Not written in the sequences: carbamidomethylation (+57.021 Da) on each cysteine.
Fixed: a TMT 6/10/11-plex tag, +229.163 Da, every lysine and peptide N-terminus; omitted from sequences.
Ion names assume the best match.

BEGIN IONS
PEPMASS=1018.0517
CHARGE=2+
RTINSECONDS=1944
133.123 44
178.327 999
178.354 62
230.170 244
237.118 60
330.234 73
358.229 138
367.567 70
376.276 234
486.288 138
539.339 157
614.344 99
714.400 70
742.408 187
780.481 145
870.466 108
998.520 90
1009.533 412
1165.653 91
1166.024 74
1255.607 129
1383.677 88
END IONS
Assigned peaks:
- 1009.533: parent-NH3 2+
- 230.170: whole tag
- 376.276: y(1)
- 742.408: b(4)
- 539.339: y(2)
- 780.481: y(4)
- 358.229: b(1)
- 486.288: b(2)
- 1255.607: b(8)
- 870.466: b(5)
- 614.344: b(3)
- 1165.653: y(7)
- 998.520: b(6)
- 1383.677: b(9)
- 330.234: a(1)
Candidate sequences:
* QQQQQQQEQLYK (confidence 99%)
Chemical formula: C82[13C]8H145N23[15N]2O28; Error: -0.6 ppm; Intensity explained: 63%; Cleavages seen: 10 of 11; Source protein: Protein PRRC2B (PRRC2B, Q5JSZ5); Position in protein: 631-642; Taxon: Homo sapiens; Measured neutral mass: 2034.089 Da; Order taken from the database: Q7-E8

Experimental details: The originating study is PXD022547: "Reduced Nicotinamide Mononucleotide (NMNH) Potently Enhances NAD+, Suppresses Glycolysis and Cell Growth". Species sampled: Homo sapiens. Sample details: material: cultured cells. The peptides come from proteins digested with trypsin. Fragmentation was carried out by HCD, with Orbitrap Fusion Lumos as the instrument.